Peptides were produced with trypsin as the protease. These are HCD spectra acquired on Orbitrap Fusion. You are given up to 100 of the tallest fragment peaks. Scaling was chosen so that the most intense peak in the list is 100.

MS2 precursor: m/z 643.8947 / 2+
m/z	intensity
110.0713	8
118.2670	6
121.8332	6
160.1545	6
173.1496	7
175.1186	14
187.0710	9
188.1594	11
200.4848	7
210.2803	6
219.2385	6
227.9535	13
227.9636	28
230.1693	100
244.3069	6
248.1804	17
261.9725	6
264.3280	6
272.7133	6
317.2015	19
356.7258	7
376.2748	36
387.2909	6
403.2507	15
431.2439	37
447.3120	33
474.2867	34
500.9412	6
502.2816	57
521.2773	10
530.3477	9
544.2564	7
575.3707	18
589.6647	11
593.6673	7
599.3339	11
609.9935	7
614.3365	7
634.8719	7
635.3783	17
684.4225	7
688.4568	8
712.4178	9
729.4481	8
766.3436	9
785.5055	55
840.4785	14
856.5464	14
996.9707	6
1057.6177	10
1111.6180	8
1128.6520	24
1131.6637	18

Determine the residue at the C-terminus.
Lysine (K)

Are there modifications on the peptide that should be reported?
Yep: a TMT 6/10/11-plex tag on the N-terminus and a TMT 6/10/11-plex tag on K8.

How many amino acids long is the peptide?
The peptide is 8 residues long.

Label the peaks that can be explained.
- whole tag, 230.1693
- b(1), 317.2015
- y(1), 376.2748
- a(2), 403.2507
- b(2), 431.2439
- y(2), 447.3120
- a(3), 474.2867
- b(3), 502.2816
- y(3), 575.3707
- b(4), 599.3339
- precursor-NH3²⁺, 635.3783
- a(5), 684.4225
- y(4), 688.4568
- b(5), 712.4178
- y(5), 785.5055
- b(6), 840.4785
- y(6), 856.5464

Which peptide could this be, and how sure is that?
- [+229.1629]-SNAPIQAK[+229.1629] (prob. 0.99)

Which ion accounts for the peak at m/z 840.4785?
The ion b(6) accounts for m/z 840.4785: the first 6 residues (SNAPIQ), charge 1+.

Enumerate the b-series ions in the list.
b1, b2, b3, b4, b5 and b6.